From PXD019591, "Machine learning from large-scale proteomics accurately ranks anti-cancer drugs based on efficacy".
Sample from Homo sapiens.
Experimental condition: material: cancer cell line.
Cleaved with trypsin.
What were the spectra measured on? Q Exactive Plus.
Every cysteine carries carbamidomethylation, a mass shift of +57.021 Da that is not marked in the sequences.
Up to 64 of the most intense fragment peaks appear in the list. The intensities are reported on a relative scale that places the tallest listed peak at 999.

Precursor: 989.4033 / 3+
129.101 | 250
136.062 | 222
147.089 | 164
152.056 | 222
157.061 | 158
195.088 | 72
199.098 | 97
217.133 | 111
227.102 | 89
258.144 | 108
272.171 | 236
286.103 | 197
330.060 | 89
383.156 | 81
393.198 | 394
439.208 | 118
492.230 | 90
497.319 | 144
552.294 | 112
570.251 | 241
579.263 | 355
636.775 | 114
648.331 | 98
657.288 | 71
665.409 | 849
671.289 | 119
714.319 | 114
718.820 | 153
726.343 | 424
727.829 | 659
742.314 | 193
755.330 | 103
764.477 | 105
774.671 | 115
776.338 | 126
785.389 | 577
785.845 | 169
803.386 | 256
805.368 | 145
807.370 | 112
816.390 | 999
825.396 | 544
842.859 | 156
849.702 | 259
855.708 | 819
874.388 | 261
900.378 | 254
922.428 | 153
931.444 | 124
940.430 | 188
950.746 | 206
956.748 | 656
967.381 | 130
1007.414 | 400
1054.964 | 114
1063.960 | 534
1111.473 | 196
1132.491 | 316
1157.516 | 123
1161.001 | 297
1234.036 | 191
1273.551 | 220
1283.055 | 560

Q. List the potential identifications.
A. SSEPFGHLVDDDDIS[Phospho]DQEDHRSEEK
Reliability: 0.99

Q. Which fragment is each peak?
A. 129.101 [y_1-H2O], 157.061 [b_2-H2O], 195.088 [int. GH], 227.102 [int. EP], 258.144 [y_2-H2O], 286.103 [b_3-H2O], 383.156 [b_4-H2O], 393.198 [y_6(2+)], 439.208 [int. PFGH], 492.230 [y_4], 552.294 [int. PFGHL], 579.263 [y_9(2+)], 636.775 [y_10(2+)], 648.331 [y_5], 671.289 [y_11-H3PO4(2+)], 714.319 [a_7], 727.829 [y_12-H3PO4(2+)], 742.314 [b_7], 755.330 [b_14-H2O(2+)], 785.389 [y_6], 842.859 [y_14-H3PO4(2+)], 956.748 [precursor-H3PO4(3+)], 1007.414 [y_17-H3PO4(2+)], 1063.960 [y_18-H3PO4(2+)], 1132.491 [y_19-H3PO4(2+)], 1157.516 [y_9], 1161.001 [y_20-H3PO4(2+)], 1283.055 [y_22-H3PO4(2+)]

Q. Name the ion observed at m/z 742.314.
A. It is b_7 at m/z 742.314: the first 7 residues (SSEPFGH), charge 1+.

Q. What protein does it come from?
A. EARP and GARP complex-interacting protein 1 (EIPR1, Q53HC9), residues 306 to 330.

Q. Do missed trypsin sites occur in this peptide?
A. The sequence shows 1: after R21.